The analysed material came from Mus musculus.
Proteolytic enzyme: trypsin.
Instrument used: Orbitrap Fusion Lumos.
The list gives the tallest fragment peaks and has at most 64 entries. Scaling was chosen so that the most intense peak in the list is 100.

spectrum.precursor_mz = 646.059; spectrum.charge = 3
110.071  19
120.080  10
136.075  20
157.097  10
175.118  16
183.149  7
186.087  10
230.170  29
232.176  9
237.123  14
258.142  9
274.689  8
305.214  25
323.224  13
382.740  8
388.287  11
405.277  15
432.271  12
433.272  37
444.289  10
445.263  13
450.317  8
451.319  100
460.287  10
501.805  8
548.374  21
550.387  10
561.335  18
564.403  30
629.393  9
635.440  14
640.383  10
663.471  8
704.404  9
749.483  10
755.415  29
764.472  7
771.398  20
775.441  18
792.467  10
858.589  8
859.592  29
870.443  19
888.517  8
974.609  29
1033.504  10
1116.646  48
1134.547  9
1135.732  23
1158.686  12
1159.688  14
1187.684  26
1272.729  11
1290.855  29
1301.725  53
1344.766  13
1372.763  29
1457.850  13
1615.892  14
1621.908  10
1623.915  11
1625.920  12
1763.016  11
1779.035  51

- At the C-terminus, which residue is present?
  That is lysine (K).

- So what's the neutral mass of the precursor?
  Result 1935.155 Da; calc: (m/z − 1.00728) × 3.

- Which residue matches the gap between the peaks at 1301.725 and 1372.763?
  The spacing of 71.038 matches alanine (A), whose residue mass is 71.037.

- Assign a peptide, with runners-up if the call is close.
  - [+304.2071]-RPYAPINANAIK[+304.2071] - 99%

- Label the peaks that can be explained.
  451.319 [y1+]; 1301.725 [b9+]; 1116.646 [b7+]; 564.403 [y2+]; 1372.763 [b10+]; 1187.684 [b8+]; 305.214 [whole tag]; 136.075 [imm. Y]; 775.441 [b4-NH3+]; 1159.688 [a8+]; 635.440 [y3+]; 445.263 [b5++]; 1344.766 [a10+]; 749.483 [y4+]; 640.383 [precursor-NH3+++]; 792.467 [b4+]; 704.404 [b3-NH3+]; 501.805 [b6++]; 764.472 [a4+]

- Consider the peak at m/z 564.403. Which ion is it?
  m/z 564.403 = y2+; the last 2 residues (IK), charge 1+.

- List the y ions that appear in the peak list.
  y1, y2, y3 and y4.

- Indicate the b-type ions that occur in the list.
  b4, b5, b6, b7, b8, b9 and b10.

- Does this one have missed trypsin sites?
  None present.